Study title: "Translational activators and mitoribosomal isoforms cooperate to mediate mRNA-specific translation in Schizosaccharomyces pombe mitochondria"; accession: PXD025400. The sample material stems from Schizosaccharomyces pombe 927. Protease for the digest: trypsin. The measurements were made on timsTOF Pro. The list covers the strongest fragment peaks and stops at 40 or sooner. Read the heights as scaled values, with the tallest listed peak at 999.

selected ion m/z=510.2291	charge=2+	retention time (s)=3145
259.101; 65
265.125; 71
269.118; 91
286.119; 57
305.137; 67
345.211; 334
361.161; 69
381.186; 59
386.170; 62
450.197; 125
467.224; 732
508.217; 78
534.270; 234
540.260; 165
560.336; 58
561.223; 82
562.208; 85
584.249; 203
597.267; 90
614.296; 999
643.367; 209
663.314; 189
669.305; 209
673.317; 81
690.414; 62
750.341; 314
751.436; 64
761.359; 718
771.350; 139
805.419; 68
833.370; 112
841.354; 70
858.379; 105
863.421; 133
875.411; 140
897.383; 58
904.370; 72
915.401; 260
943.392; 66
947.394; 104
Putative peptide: SGNFFYER
Est. probability: 99%
Modifications: none; Monoisotopic mass: 1018.4508 Da; Mass error: -7.1 ppm; Explained intensity: 48%; Backbone bonds with an ion: 4 of 7; Organism: Schizosaccharomyces pombe; Measured neutral mass: 1018.444 Da; Order taken from the database: S1-G2, Y6-R8
Interpreted peaks: 259.10 = b3 | 381.19 = y5(2+) | 450.20 = y3-17 | 467.22 = y3 | 597.27 = y4-17 | 614.30 = y4 | 761.36 = y5 | 858.38 = y6-17 | 875.41 = y6 | 915.40 = y7-17